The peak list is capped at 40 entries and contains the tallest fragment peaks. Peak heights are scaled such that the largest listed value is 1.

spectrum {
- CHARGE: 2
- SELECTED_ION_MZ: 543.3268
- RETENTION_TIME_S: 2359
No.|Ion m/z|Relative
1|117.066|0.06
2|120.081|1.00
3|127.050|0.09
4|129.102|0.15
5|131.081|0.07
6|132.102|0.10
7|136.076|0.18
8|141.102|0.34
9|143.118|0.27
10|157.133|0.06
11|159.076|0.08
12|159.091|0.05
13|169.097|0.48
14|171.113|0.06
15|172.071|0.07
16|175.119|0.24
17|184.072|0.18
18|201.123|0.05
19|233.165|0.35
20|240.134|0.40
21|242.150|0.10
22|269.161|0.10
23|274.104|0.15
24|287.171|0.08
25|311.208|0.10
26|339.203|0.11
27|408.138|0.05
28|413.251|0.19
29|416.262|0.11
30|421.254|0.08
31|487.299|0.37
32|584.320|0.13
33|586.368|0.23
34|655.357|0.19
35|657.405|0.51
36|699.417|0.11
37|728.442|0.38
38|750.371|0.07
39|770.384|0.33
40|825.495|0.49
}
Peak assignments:
* 175.119 = y1
* 416.262 = y4
* 487.299 = y5
* 586.368 = y6
* 657.405 = y7
* 728.442 = y8
* 825.495 = y9
* 413.251 = y9^2+
* 233.165 = a2
* 141.102 = int. PA-CO
* 143.118 = int. AV-CO
* 169.097 = int. PA
* 171.113 = int. AV
* 240.134 = int. PAA
* 242.150 = int. AAV
* 339.203 = int. PAAV
* 120.081 = Imm-F
Possible peptides:
1. LFPAAVAAVAR	high, 99%
PTMs: none | Monoisotopic mass: 1084.6393 Da | Error: -0.2 ppm | Intensity explained: 69% | Neutral mass: 1084.639 Da | Residues whose order the peaks leave open: L1-F2, A8-A10
Probably mixed in: GSGIDAYFVR (2+, m/z 542.77): y3 421.254, y4 584.320, y5 655.357, y6 770.384

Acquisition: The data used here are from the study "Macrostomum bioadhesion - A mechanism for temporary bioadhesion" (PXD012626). The origin of the sample is Macrostomum lignano. Conditions of this sample: strain: DV1. The proteins underwent trypsin digestion. The measurements used Q Exactive as the mass spectrometer and HCD for fragmentation.